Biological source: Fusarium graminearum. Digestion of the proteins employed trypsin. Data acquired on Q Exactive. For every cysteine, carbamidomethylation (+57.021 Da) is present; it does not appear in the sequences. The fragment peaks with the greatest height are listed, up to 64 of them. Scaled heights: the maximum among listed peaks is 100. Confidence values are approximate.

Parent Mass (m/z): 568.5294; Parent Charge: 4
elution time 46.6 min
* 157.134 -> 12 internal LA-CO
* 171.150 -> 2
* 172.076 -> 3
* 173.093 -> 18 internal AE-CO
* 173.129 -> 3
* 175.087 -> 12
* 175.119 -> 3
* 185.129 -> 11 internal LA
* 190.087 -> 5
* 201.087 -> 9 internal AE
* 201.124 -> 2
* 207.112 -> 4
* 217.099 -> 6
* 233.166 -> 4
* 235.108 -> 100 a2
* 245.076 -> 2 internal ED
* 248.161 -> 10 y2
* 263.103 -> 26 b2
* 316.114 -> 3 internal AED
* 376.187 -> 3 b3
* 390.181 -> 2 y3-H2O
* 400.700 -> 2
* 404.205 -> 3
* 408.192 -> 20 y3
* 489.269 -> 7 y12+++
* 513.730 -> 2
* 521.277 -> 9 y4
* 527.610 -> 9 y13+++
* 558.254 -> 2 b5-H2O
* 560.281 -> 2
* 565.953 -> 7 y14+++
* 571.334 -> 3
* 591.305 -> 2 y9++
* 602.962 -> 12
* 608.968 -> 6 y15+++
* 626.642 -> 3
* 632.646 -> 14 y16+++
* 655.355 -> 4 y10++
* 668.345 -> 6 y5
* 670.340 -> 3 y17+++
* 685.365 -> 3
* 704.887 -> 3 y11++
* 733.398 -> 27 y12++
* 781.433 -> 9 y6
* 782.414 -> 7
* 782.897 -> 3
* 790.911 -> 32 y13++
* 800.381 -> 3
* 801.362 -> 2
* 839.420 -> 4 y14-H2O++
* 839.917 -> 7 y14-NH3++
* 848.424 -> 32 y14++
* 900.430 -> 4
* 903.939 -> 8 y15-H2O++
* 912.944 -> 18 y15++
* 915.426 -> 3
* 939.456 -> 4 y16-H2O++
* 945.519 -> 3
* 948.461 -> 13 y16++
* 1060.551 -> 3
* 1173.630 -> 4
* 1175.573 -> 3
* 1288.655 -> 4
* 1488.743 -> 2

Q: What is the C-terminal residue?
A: Residue: lysine (K).

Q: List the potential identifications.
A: DFLAEDN[+0.9840]GVKREDLFICTK
Posterior probability: 0.99

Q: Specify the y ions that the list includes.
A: y2, y3, y4, y5, y6, y9, y10, y11, y12, y13, y14, y15, y16 and y17.

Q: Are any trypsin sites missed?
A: It contains 2, located after K10 and R11.